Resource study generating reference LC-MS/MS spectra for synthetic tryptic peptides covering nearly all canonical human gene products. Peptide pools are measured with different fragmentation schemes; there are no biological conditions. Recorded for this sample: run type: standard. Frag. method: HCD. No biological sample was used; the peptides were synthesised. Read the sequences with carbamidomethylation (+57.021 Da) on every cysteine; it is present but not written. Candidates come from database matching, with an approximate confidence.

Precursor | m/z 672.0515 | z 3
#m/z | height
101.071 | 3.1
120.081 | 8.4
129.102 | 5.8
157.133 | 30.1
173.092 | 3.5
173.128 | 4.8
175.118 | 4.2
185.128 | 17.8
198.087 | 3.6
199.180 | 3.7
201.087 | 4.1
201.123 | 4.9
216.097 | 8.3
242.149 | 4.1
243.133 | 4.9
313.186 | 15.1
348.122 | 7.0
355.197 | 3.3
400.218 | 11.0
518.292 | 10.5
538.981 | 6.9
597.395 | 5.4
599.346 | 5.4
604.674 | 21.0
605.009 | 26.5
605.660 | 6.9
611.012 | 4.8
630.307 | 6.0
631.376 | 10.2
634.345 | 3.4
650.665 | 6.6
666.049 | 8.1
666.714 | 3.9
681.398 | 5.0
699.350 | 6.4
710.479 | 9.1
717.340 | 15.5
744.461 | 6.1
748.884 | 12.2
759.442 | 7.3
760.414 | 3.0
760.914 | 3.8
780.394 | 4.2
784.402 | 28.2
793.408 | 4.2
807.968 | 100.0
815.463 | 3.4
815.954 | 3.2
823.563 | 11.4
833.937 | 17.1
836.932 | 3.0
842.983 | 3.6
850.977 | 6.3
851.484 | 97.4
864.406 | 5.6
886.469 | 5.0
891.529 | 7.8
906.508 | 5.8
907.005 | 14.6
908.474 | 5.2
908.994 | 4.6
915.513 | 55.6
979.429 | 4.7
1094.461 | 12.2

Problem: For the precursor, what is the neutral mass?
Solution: It comes to 2013.133 Da, via (m/z − 1.00728) × 3.

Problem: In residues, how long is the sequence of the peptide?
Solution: 18 amino acid residues.

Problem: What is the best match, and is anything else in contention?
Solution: ALQSPGVNRSLFLITLER
Confidence: 99%

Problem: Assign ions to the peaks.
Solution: 175.118 is y1; 518.292 is y4; 631.376 is y5; 744.461 is y6; 891.529 is y7; 681.398 is y11^2; 759.442 is y13^2; 807.968 is y14^2; 851.484 is y15^2; 915.513 is y16^2; 185.128 is b2; 313.186 is b3; 400.218 is b4; 906.508 is y16-H2O^2; 907.005 is y16-NH3^2; 157.133 is a2; 666.049 is parent-H2O^3; 173.128 is internal-SL-CO; 198.087 is internal-QS-H2O; 201.123 is internal-SL; 216.097 is internal-QS; 242.149 is internal-LQ; 243.133 is internal-LE; 101.071 is Imm-Q; 120.081 is Imm-F

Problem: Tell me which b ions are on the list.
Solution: b2, b3 and b4.